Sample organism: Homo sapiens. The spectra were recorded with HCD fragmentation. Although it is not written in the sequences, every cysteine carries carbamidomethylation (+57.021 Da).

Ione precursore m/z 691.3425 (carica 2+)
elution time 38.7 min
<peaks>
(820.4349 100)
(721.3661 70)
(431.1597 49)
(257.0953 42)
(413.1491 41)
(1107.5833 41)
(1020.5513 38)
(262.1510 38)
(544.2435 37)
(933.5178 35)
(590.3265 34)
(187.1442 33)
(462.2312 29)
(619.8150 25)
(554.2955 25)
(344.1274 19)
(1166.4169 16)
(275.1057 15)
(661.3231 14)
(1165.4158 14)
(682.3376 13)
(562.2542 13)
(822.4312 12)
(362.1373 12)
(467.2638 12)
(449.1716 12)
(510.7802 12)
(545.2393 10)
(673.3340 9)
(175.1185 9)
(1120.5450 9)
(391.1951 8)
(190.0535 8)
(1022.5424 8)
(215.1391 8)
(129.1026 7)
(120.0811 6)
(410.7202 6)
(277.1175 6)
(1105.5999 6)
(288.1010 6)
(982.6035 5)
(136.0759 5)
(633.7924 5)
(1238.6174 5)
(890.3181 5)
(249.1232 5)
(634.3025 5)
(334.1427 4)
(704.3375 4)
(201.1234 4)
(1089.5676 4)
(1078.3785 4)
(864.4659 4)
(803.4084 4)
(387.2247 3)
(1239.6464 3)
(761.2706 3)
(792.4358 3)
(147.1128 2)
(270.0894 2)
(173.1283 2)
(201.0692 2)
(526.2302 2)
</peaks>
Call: [Acetyl]-TMSSIVMKAESR - secure, 99%
Mods: acetylation on the N-terminus | Theoretical neutral mass: 1380.6741 Da | Precursor error: -2.7 ppm | Intensity explained: 75% | Organism: Homo sapiens | Order taken from the database: none
Fragment ions:
820.4349 y7
721.3661 y6
431.1597 b4-H2O
257.0953 b2-H2O
1107.5833 y10
1020.5513 y9
262.1510 y2
544.2435 b5-H2O
933.5178 y8
590.3265 y5
462.2312 y4
619.8150 y11++
554.2955 y10++
344.1274 b3-H2O
275.1057 b2
661.3231 b6
682.3376 parent-H2O++
562.2542 b5
362.1373 b3
467.2638 y8++
449.1716 b4
510.7802 y9++
175.1185 y1
1120.5450 b10
391.1951 y3
410.7202 y7++
1238.6174 y11
334.1427 a3
704.3375 y6-NH3
201.1234 internal SI
1089.5676 y10-H2O
803.4084 y7-NH3
387.2247 internal SSIV
173.1283 internal SI-CO